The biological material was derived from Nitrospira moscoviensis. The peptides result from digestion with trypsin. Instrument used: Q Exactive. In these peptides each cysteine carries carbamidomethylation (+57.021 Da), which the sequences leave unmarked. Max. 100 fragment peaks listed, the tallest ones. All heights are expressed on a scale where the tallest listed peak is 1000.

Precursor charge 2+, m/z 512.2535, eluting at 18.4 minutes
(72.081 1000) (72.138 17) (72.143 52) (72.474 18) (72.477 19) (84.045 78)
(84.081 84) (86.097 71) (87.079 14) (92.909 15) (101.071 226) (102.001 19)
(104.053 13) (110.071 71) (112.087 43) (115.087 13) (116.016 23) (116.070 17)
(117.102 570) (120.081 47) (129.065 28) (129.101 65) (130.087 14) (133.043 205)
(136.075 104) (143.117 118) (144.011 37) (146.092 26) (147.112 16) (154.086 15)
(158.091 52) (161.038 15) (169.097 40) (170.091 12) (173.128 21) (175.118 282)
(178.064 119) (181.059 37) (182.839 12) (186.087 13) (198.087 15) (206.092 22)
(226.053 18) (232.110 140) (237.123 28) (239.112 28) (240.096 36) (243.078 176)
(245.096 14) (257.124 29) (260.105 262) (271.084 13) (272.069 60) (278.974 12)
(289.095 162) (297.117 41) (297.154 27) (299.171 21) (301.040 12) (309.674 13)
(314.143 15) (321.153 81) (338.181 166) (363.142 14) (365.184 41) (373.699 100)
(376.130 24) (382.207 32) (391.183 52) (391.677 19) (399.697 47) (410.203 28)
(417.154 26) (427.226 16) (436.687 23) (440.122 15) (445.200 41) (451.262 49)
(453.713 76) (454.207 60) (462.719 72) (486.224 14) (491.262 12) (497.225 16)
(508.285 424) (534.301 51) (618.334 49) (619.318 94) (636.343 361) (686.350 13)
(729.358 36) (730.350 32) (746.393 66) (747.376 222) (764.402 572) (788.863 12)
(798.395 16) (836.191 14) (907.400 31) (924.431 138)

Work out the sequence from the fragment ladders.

The precursor m/z of 512.2535 at charge 2+ translates to a neutral mass of 1022.492 Da.

y series (read from the C-terminus; start 19.018, water plus a proton):
y1 175.118: +156.100 = R
y2 338.181: +163.063 = Y
y3 451.262: +113.081 = L/I
y4 508.285: +57.023 = G
y5 636.343: +128.058 = Q
y6 764.402: +128.059 = Q
y7 924.431: +160.029 = C(+57.02)
Last y ion to whole peptide (MH+): 99.07 = V

VCQQGLYR is the matched peptide, and its calculated mass is 1022.497 Da. The ladders do not distinguish L from I.

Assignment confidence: 99%
Peak labels:
175.118 y1
338.181 y2
451.262 y3
508.285 y4
636.343 y5
764.402 y6
924.431 y7
462.719 y7 2+
260.105 b2
158.091 y1-NH3
321.153 y2-NH3
491.262 y4-NH3
619.318 y5-NH3
747.376 y6-NH3
907.400 y7-NH3
454.207 y7-NH3 2+
232.110 a2
186.087 QG internal
257.124 QQ internal
289.095 CQ internal
299.171 QGL internal
314.143 QQG internal
417.154 CQQ internal
427.226 QQGL internal
72.081 imm. V
84.045 imm. Q-NH3
86.097 imm. L/I
101.071 imm. Q
112.087 imm. R-NH3
133.043 imm. C(cam)
136.075 imm. Y